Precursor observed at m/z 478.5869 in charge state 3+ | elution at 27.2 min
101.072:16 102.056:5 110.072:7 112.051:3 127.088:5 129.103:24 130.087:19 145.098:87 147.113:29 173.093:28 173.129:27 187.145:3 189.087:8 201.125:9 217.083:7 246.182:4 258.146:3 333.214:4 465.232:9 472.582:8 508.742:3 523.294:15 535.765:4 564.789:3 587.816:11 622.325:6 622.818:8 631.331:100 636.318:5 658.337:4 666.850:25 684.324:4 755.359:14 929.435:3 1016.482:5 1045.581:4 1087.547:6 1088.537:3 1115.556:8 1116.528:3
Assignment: TASENSQRINSVK
Posterior probability: 99%
Alternative assignments: -
Molecular formula: C57H100N20O23; Theoretical neutral mass: 1432.7270 Da; Precursor mass error: +8.3 ppm; Bonds covered: 7 of 12; From protein: Inhibitor of nuclear factor kappa-B kinase-interacting protein (IKBIP, Q70UQ0); Location: 231-243; Taxon: Homo sapiens; Observed mass: 1432.739 Da
Fragment annotation:
101.072	imm. Q
102.056	imm. E
129.103	y1-18
130.087	y1-17
145.098	a2
147.113	y1
173.093	b2
189.087	int SE-28
217.083	int SE
246.182	y2
333.214	y3
472.582	p-18^3+
523.294	y9^2+
587.816	y10^2+
622.325	y11-18^2+
622.818	y11-17^2+
631.331	y11^2+
658.337	y12-17^2+
666.850	y12^2+
1045.581	y9

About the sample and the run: Derived from Homo sapiens. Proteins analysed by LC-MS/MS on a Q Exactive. The sample: method: Q Exactive, LC-MS/MS. Peptides were produced with trypsin as the protease. Dissociation method: HCD.